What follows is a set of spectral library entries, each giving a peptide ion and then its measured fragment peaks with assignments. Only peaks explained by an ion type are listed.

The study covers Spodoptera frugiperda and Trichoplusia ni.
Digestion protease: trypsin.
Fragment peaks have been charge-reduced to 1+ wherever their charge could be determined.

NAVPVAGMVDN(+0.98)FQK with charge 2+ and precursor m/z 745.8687
120.0810	40	imm. F
158.0925	198	a2
169.1333	141	int. VP-CO
171.1124	57	int. AV
186.0875	366	b2
197.1285	91	int. VP
257.1609	29	a3
268.1291	95	b3-NH3
268.1642	47	int. AVP
275.1722	33	y2
285.1551	397	b3
359.1748	29	int. VAGM
422.2400	122	y3
537.2714	169	y4
603.7891	48	y11(2+)
652.2966	162	y5
751.3602	54	y6
939.4274	184	y8
1010.4626	353	y9
1109.5150	33	y10
1206.5824	999	y11
ID confidence: 99%

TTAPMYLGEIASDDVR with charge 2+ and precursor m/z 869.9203
169.0981	23	int. AP
185.0923	241	b2-H2O
201.1055	111	int. PM-CO
229.1001	239	int. PM
256.1302	125	b3-H2O
274.1875	400	y2
300.1395	30	int. APM
392.1645	195	int. PMY
505.2508	28	int. PMYL
591.2783	35	y5
662.3123	186	y6
733.3488	34	y13(2+)
775.4034	270	y7
904.4441	116	y8
961.4617	999	y9
1074.5447	706	y10
1237.6141	498	y11
1368.6504	170	y12
1465.7178	277	y13
ID confidence: 99%